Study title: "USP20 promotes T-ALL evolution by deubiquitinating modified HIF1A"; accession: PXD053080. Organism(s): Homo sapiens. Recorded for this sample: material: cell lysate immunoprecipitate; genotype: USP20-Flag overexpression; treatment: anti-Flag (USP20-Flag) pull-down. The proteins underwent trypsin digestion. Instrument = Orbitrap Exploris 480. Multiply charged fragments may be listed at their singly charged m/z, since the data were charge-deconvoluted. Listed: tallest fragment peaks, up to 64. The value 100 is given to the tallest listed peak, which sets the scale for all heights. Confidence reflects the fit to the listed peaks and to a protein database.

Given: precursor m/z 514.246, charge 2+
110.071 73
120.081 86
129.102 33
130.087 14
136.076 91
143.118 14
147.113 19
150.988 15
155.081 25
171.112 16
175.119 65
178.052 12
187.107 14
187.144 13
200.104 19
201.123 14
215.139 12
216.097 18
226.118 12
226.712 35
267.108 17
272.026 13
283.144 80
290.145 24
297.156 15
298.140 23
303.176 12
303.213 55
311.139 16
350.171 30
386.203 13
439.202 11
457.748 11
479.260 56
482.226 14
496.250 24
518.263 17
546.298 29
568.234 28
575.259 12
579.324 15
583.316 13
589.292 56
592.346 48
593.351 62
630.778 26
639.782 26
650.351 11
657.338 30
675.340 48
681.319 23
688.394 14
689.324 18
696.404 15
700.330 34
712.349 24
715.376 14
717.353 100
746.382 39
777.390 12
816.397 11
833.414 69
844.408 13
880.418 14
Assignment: FYQALDDR
Confidence: 70%
Also possible: FYQIEGDR, 30%
More than one peptide fits the precursor and some of the fragments.
Observed mass: 1026.477 Da
Peak identities (first sequence):
- 175.12: y1
- 290.15: y2
- 518.26: y4
- 589.29: y5
- 717.35: y6
- 880.42: y7
- 311.14: b2
- 439.20: b3
- 700.33: y6-17
- 350.17: y6-18(2+)
- 283.14: a2
- 120.08: immonium F
- 136.08: immonium Y